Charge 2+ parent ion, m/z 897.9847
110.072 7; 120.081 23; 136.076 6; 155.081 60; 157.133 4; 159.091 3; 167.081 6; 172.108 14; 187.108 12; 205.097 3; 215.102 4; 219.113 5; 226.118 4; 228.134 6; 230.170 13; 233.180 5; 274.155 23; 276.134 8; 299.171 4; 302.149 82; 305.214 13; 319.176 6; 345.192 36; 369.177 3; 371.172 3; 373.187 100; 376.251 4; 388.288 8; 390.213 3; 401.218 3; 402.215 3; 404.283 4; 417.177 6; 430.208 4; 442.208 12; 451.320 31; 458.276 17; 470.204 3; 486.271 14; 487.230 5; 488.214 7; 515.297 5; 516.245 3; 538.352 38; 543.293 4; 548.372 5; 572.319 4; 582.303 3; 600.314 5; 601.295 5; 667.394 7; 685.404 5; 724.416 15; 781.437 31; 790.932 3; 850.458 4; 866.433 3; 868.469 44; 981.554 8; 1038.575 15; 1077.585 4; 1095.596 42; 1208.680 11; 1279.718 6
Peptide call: DVPGFAIGGLSGGESK(+304.21) (confidence 99%)
PTMs: a TMTpro tag on K16
Theoretical neutral mass: 1793.9484 Da
Bonds covered: 13 of 15
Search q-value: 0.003
Order not shown by the fragments: D1-V2, P3-G4
Matched peaks: {"451.32": "y1 +K(+304.21)", "538.35": "y2 +S", "667.39": "y3 +E", "724.42": "y4 +G", "781.44": "y5 +G", "868.47": "y6 +S", "981.55": "y7 +L", "1038.58": "y8 +G", "1095.60": "y9 +G", "1208.68": "y10 +I", "1279.72": "y11 +A", "790.93": "y14^2+ +PGF", "215.10": "b2 +DV", "369.18": "b4 +PG", "516.25": "b5 +F", "850.46": "y6-18", "1077.59": "y9-18", "187.11": "a2", "228.13": "internal IGG", "276.13": "internal GFA", "299.17": "internal AIGG", "302.15": "internal PGF", "373.19": "internal PGFA", "401.22": "internal VPGF", "486.27": "internal PGFAI", "543.29": "internal PGFAIG", "120.08": "imm(F)", "305.21": "cleaved tag"}

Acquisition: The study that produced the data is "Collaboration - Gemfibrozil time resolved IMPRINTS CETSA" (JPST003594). Sample from Homo sapiens. Recorded for this sample: strain: PC3; fraction: 7. The peptides come from proteins digested with trypsin. MS2 spectra: HCD, acquired on Q Exactive.